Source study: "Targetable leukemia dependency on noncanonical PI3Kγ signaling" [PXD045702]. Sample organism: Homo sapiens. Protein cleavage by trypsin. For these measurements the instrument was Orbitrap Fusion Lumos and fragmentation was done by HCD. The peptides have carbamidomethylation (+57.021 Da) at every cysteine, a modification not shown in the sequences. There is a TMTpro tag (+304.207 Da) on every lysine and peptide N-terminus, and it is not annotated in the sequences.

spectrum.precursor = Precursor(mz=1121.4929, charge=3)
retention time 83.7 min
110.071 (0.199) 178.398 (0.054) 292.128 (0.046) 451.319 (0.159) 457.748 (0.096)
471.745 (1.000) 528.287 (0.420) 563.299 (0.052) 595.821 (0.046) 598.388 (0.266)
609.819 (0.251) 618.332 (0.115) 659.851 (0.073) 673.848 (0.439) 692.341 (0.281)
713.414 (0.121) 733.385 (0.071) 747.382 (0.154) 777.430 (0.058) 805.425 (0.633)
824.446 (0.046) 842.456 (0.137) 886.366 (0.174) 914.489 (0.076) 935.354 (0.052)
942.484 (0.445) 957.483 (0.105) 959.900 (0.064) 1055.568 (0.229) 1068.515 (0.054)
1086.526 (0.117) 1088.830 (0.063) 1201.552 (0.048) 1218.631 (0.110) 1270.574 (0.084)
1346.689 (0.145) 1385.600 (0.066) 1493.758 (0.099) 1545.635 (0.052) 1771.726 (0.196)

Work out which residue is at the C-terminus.
Lysine [K].

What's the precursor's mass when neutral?
Take the m/z, subtract 1.00728, multiply what remains by 3, and you get 3361.457 Da.

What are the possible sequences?
EEEIHIYQFPECDS(ph)DEDEDFK
Est. probability: 99%

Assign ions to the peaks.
[(110.071, "Imm-H"), (292.128, "int(YQ)"), (451.319, "y1"), (471.745, "b5²⁺"), (528.287, "b6²⁺"), (563.299, "b2"), (598.388, "y2"), (609.819, "b7²⁺"), (673.848, "b8²⁺"), (692.341, "b3"), (713.414, "y3"), (747.382, "b9²⁺"), (777.430, "a4"), (805.425, "b4"), (824.446, "y4-H2O"), (842.456, "y4"), (886.366, "y12-H3PO4²⁺"), (914.489, "a5"), (935.354, "y12²⁺"), (942.484, "b5"), (957.483, "y5"), (959.900, "y13-H3PO4²⁺"), (1055.568, "b6"), (1068.515, "y6-H2O"), (1086.526, "y6"), (1088.830, "prec-H3PO4³⁺"), (1201.552, "y7"), (1218.631, "b7"), (1270.574, "y8-H3PO4"), (1346.689, "b8"), (1385.600, "y9-H3PO4"), (1493.758, "b9"), (1545.635, "y10-H3PO4"), (1771.726, "y12-H3PO4")]

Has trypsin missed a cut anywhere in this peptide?
Zero missed sites.

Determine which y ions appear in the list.
y1, y2, y3, y4, y5, y6, y7 and y12.